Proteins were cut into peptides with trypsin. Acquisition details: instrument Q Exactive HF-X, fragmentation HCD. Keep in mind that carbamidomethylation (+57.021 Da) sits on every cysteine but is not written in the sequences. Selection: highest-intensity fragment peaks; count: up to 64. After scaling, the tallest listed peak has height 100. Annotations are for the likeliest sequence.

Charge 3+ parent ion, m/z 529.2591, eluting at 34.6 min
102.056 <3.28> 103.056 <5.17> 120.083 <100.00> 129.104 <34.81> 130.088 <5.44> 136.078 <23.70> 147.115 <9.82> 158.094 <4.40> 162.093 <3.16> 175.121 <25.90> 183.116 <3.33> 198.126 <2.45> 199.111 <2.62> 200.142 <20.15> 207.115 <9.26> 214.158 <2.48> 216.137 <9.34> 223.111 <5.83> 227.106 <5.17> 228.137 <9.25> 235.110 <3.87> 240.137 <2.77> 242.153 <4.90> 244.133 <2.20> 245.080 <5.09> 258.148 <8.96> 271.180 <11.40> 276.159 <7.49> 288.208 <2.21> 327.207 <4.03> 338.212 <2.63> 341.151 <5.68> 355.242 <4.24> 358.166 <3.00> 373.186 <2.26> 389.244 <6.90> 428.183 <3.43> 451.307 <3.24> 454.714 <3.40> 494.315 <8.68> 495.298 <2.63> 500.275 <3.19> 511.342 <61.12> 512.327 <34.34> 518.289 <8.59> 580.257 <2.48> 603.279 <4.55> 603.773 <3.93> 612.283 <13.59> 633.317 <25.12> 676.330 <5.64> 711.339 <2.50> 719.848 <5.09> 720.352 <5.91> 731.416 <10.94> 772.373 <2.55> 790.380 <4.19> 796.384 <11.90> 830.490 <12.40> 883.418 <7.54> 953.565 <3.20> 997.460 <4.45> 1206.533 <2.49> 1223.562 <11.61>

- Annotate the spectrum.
  imm(E) 102.06 | imm(F) 120.08 | y1-H2O 129.10 | y1-NH3 130.09 | imm(Y) 136.08 | y1 147.12 | internal-SK-H2O 198.13 | internal-PE-CO 199.11 | a2 207.12 | internal-SK 216.14 | internal-PE 227.11 | b2 235.11 | internal-DE 245.08 | y2-H2O 258.15 | y2 276.16 | internal-PEN 341.15 | internal-DEL 358.17 | y3 389.24 | internal-PENS 428.18 | y4-H2O 500.28 | y4 518.29 | y10-H2O++ 603.28 | y10-NH3++ 603.77 | y10++ 612.28 | y5 633.32 | y11++ 676.33 | y12-NH3++ 711.34 | y12++ 719.85 | y12++ M+1 720.35 | b7-H2O 772.37 | b7 790.38 | y6 796.38 | y7 883.42 | y8 997.46 | y10-NH3 1206.53 | y10 1223.56

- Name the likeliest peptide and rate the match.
  FSKPENSYDELEK 0.99

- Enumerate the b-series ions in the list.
  b2 and b7.